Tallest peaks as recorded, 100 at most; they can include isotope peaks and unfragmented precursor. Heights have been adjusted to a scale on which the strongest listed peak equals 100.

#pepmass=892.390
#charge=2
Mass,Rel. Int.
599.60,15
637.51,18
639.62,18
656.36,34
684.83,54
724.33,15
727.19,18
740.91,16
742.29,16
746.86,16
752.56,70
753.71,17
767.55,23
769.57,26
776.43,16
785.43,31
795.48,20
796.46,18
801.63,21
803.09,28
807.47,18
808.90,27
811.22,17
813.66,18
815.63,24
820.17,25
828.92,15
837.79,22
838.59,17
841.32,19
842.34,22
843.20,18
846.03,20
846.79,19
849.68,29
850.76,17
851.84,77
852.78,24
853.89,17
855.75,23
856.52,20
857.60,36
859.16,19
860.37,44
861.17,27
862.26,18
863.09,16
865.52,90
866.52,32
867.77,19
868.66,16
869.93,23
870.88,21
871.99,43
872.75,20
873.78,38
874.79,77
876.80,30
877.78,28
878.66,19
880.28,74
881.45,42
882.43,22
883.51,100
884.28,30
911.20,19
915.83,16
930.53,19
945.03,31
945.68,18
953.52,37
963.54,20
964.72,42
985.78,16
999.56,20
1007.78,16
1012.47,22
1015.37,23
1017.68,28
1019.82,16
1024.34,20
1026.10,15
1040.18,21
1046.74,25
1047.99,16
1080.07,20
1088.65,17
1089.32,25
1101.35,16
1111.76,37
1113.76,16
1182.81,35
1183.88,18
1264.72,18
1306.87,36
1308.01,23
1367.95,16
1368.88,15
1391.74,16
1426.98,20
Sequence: QGGDDEAM[Oxidation]VLDEDFVK (confidence 0.99)
Mods: oxidation on M8; Chemical formula: C74H114N18O31S; Share of listed intensity explained: 19%; Bond coverage: 7 of 15
Peak labels:
637.51,y5
656.36,b7-17 or y11^2+
752.56,y6
753.71,y6 13C
865.52,y7
866.52,y7 13C
883.51,prec-18^2+
964.72,y8
1111.76,y9
1182.81,y10
1183.88,y10 13C
1391.74,b13

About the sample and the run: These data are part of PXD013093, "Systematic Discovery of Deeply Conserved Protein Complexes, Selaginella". The specimen is from Selaginella moellendorffii. Experimental condition: run type: fraction series; material: green tissue; extract: native protein extract, size exclusion chromatography; fraction: SEC fraction 05. Proteolysis was carried out with trypsin. Mass spectrometer used: Orbitrap Fusion Lumos. Expect fragment mass errors of up to 0.5 m/z.